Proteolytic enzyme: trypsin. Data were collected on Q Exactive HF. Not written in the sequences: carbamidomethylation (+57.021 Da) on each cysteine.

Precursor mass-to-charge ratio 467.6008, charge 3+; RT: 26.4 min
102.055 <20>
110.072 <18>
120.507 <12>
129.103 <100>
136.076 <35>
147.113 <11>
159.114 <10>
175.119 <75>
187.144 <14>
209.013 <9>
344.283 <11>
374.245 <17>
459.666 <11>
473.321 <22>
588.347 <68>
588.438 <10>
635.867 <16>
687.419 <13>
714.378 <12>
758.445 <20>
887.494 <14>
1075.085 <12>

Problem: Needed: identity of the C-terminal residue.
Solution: That is arginine (R).

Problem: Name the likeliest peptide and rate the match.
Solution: {"KSANIEAVDVAKR": 0.99}

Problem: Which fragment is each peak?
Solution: {"immonium E": 102.055, "y1": 175.119, "y4": 473.321, "y5": 588.347, "y6": 687.419, "b7": 714.378, "y7": 758.445, "y8": 887.494}

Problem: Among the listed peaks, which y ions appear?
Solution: y1, y4, y5, y6, y7 and y8.

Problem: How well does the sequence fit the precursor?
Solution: Theoretical m/z = 467.6001, thus error = +1.6 ppm.

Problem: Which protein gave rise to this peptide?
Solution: Glycine dehydrogenase (decarboxylating), mitochondrial (GLDC, P23378), residues 872 to 884.